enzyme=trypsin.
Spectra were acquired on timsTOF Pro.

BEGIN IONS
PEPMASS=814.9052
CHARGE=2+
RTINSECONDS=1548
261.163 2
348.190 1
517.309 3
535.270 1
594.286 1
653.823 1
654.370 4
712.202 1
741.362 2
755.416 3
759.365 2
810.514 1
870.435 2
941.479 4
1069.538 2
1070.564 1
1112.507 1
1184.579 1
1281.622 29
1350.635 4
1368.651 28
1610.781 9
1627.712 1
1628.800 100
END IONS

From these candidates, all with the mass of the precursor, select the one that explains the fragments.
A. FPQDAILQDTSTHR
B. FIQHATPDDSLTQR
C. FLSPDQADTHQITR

C fits best.

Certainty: very high, 99%
Assigned peaks: 1628.800 (precursor+); 1281.622 (y11+); 1368.651 (y12+); 941.479 (y8+); 1350.635 (y12-H2O+); 654.370 (y5+); 755.416 (y6+); 517.309 (y4+); 870.435 (y7+); 261.163 (b2+); 741.362 (y13++); 759.365 (b7+); 1069.538 (y9+); 348.190 (b3+); 1184.579 (y10+); 535.270 (y9++); 1112.507 (b10+)